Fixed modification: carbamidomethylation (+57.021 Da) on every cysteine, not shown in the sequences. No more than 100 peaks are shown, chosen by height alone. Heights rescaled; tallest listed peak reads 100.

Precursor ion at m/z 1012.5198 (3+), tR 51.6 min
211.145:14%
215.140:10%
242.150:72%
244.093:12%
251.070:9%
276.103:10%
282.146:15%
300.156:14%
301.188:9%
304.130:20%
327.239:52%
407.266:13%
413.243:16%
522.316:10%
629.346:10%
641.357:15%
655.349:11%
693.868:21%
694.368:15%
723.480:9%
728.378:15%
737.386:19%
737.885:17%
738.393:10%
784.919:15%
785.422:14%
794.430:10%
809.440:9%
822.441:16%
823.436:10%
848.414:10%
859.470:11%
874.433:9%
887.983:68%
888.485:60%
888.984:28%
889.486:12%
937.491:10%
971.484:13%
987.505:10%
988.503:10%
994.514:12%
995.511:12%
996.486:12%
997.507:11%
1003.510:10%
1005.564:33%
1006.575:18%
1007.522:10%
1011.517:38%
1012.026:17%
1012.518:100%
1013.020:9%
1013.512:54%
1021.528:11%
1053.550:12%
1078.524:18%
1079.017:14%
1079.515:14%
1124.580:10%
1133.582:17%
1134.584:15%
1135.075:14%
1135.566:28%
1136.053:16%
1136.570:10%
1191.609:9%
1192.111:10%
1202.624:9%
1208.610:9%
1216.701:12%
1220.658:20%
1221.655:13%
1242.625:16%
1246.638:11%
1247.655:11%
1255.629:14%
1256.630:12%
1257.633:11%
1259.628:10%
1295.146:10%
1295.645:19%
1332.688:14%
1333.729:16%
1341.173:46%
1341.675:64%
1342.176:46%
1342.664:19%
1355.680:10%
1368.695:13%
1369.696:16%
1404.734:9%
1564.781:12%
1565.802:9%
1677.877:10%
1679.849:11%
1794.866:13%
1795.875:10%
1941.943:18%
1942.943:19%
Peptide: LAGIPTTIIDVFDDCALSQPVKEELYK (90%)
Modified residues: only the fixed ones | Elemental formula: C137H219N31O44S | Theoretical neutral mass: 3034.5573 Da | Intensity explained: 33% | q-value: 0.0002 | Protein: Maspardin (PMEA_00021806, A0AAU9VXP3) | Residues the ladder does not order: L1-G3, P5-T7, D10-V11, C15-A16, S18-Q19, P20-V21, K22-E23, E24-K27
Explained peaks: b3 (242.15); internal PTT-H2O (282.15); internal PTT (300.16); internal IPTT (413.24); internal PTTIID (641.36); y6 (809.44); y16^2 (971.48); y8 (1005.56); y8+i (1006.58); y18^2 (1078.52); y18^2+i (1079.02); y18^2+2i (1079.52); y20^2 (1191.61); y20^2+i (1192.11); y10-H2O (1202.62); y10 (1220.66); y10+i (1221.66); b23^2 (1242.63); y23-NH3^2 (1332.69); y11 (1333.73); y23^2 (1341.17); y23^2+i (1341.68); y23^2+2i (1342.18); y13 (1564.78); y14 (1679.85); y15 (1794.87); y15+i (1795.88); y16 (1941.94); y16+i (1942.94)

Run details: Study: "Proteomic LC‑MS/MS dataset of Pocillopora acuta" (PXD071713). Material from Pocillopora acuta was analysed. Sample details: material: whole larvae (pool of 10); time: stage 4 settler. The digesting enzyme was trypsin. Instrument and fragmentation method: Q Exactive HF, HCD.